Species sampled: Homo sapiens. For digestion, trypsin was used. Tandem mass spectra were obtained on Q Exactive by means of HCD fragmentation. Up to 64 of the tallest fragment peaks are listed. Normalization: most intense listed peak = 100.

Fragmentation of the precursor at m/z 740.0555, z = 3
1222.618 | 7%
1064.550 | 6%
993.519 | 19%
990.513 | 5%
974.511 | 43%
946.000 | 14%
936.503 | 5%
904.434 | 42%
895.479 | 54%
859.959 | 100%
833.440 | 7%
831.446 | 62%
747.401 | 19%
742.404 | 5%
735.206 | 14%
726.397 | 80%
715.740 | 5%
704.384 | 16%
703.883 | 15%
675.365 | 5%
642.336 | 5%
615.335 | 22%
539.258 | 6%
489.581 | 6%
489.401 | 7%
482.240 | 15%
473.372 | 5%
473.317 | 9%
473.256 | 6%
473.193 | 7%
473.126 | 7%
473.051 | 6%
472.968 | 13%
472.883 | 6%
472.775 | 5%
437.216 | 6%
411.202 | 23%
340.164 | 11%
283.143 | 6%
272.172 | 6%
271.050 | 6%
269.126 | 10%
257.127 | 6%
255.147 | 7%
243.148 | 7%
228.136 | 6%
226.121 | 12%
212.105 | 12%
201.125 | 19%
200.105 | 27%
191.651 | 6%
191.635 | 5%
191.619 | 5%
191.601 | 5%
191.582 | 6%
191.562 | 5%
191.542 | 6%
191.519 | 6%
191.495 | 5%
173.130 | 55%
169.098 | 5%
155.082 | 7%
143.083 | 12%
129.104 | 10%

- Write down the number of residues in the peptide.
  Peptide length = 25 residues.

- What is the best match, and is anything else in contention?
  AAGAGTAGPASGPGVVRDPAASQPR
Posterior probability: 99%
Alternatives: none

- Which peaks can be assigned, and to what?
  859.96 [y18^2+], 726.40 [y7], 831.45 [y17^2+], 895.48 [y19^2+], 974.51 [y21^2+], 200.11 [b3], 411.20 [b6-H2O], 747.40 [y15^2+], 704.38 [y14^2+ isotope], 482.24 [b7-H2O], 703.88 [y14^2+], 946.00 [y20^2+], 212.11 [int. GPG], 143.08 [b2], 226.12 [int. QP], 155.08 [int. GP], 255.15 [y2-NH3], 257.13 [int. AGAG], 272.17 [y2], 539.26 [b8-H2O], 675.37 [y13^2+], 169.10 [int. PA]

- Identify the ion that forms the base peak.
  The ion y18^2+ accounts for m/z 859.959: the last 18 residues (GPASGPGVVRDPAASQPR), charge 2+.

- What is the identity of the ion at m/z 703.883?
  The m/z 703.883 peak is y14^2+, meaning the last 14 residues (GPGVVRDPAASQPR), charge 2+.

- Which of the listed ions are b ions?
  b2 and b3.

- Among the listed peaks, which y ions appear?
  y2, y7, y13, y14, y15, y17, y18, y19, y20 and y21.